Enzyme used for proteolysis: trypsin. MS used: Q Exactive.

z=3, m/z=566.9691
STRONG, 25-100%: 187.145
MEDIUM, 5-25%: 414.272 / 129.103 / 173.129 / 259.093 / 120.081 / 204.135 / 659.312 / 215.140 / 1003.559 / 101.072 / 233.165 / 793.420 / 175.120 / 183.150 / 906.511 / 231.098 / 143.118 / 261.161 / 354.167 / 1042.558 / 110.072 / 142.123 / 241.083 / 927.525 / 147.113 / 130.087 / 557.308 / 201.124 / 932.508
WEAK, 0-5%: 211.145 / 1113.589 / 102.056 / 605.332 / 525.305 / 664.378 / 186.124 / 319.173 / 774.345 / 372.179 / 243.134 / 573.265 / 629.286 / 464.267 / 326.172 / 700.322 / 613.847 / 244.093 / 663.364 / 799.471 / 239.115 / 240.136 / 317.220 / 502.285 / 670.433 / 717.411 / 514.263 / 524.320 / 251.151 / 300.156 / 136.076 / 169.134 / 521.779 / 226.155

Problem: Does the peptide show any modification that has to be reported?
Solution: No, there is none to report.

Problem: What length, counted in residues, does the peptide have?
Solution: Residue count: 16.

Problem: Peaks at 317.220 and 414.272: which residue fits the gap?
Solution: The interval measures 97.052 and matches proline (P), residue mass 97.053.

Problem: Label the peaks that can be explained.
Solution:
y1: 147.11
y2: 204.14
y3: 317.22
y4: 414.27
y6: 670.43
y7: 799.47
y9: 927.53
y9^2+: 464.27
y10: 1042.56
y10^2+: 521.78
y11: 1113.59
y11^2+: 557.31
y12^2+: 613.85
b2: 215.14
y1-18: 129.10
y1-17: 130.09
y2-18: 186.12
y5-17: 525.31
y12-17^2+: 605.33
b3-18: 326.17
a2: 187.15
int PI-28: 183.15
int PI: 211.15
int EE-28: 231.10
int EE-18: 241.08
int IE: 243.13
int ADG: 244.09
int EE: 259.09
int LAD: 300.16
int IEE-18: 354.17
int IEE: 372.18
immonium Q: 101.07
immonium E: 102.06

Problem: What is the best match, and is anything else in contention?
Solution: TIEELADGAEKQPIGK
Match probability: 99%